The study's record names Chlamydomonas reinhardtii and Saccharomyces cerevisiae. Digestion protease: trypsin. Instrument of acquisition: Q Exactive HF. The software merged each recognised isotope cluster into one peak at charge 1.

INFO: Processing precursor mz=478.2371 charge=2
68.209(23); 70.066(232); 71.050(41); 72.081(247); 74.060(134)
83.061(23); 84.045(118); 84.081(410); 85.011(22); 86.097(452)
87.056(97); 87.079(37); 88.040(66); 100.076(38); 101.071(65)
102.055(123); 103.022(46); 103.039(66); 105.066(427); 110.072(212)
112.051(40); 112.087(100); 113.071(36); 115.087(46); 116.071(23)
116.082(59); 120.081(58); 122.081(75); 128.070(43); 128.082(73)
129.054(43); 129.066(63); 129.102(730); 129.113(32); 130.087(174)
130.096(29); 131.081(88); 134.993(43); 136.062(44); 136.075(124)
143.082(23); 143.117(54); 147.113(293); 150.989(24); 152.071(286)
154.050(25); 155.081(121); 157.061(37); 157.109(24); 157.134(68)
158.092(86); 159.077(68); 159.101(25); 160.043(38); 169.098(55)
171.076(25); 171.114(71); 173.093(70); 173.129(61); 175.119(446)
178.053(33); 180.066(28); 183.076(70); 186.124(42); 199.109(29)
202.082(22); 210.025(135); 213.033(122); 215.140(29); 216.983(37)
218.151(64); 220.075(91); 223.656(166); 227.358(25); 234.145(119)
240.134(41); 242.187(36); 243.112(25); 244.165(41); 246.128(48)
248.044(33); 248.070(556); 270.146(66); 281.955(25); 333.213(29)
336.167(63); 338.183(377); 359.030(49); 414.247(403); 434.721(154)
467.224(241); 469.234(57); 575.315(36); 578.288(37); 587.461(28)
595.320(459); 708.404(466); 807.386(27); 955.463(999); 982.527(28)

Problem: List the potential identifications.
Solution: SC(+57.02)IKEYR, probability 99%

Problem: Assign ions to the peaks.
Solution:
  175.119 y1
  338.183 y2
  467.224 y3
  595.320 y4
  708.404 y5
  434.721 y6^2+
  248.070 b2
  157.109 y1-18
  158.092 y1-17
  578.288 y4-17
  220.075 a2
  469.234 p-18^2+
  955.463 p
  84.045 immonium E-18
  84.081 immonium K-17
  86.097 immonium L/I
  102.055 immonium E
  112.087 immonium R-17
  129.113 immonium R
  136.075 immonium Y

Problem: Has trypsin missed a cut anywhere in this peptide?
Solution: The chain stayed uncut after K4, which makes 1.

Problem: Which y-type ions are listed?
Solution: y1, y2, y3, y4, y5 and y6.

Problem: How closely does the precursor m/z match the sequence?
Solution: Error in ppm: +0.4 (calculated m/z 478.2369).

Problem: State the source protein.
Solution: ATP-dependent RNA helicase MSS116, mitochondrial (MSS116, P15424, Saccharomyces cerevisiae), residues 539 to 545.